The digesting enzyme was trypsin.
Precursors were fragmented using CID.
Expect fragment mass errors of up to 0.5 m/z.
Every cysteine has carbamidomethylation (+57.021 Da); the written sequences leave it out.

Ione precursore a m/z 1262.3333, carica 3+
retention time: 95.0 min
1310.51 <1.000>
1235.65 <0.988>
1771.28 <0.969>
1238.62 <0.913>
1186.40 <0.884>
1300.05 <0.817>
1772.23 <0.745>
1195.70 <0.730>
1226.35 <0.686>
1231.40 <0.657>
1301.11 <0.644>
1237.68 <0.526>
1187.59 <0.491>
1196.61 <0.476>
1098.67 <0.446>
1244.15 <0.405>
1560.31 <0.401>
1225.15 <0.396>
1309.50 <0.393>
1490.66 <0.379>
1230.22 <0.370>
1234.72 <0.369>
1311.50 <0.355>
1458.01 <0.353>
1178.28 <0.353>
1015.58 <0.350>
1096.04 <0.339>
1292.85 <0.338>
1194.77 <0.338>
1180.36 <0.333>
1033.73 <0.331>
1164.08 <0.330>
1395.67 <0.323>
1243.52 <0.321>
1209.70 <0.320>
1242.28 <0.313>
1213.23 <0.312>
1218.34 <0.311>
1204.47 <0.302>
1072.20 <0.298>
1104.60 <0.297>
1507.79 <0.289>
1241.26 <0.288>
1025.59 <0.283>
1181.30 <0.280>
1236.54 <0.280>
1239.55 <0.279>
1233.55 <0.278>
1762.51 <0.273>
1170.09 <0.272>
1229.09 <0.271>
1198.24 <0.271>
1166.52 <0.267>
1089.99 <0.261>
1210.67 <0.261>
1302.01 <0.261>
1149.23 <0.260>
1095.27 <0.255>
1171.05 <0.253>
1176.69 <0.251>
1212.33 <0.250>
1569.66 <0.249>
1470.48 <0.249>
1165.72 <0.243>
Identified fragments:
b30+++: 1072.20
y11: 1165.72
b11-H2O: 1176.69
b11: 1194.77
y23++: 1238.62
y14: 1507.79
b33-H2O++: 1762.51
Interpretation: KPSPEELDKGIDPDSPLFQAILDNPVVQLGLTNPK
Confidence: 0.60
Could also be: another sequence or form (0.40)
Precursor neutral mass: 3783.978 Da